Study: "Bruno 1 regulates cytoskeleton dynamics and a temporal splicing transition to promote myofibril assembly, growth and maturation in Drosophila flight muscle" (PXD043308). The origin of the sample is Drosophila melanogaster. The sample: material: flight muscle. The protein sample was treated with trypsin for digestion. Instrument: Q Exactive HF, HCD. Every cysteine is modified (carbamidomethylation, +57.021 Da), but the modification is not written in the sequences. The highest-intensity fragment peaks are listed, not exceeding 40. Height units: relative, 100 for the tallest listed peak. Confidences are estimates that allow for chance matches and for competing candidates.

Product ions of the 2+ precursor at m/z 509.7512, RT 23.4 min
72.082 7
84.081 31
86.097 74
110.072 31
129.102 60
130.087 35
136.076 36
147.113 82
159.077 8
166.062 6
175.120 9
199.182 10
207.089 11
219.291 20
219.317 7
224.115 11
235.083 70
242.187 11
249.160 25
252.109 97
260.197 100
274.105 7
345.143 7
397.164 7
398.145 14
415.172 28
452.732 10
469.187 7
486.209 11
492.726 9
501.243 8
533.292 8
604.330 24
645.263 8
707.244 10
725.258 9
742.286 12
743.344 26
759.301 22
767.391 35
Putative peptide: NHYASADIK
Estimated confidence: 0.99
Theoretical neutral mass: 1017.4880 Da | Matched intensity: 84% | Cleavages seen: 6 of 8 | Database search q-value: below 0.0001 | Observed mass: 1017.488 Da
Identified fragments: 84.081: K-NH3 immonium; 86.097: L/I immonium; 110.072: H immonium; 129.102: y1-H2O+; 130.087: y1-NH3+; 136.076: Y immonium; 147.113: y1+; 159.077: internal-AS; 224.115: a2+; 235.083: b2-NH3+; 242.187: y2-H2O+; 252.109: b2+; 260.197: y2+; 274.105: internal-SAD; 345.143: internal-ASAD; 397.164: b3-H2O+; 398.145: b3-NH3+; 415.172: b3+; 452.732: y8++; 469.187: b4-NH3+; 486.209: b4+; 501.243: precursor-NH3++; 533.292: y5+; 604.330: y6+; 742.286: b7-NH3+; 759.301: b7+; 767.391: y7+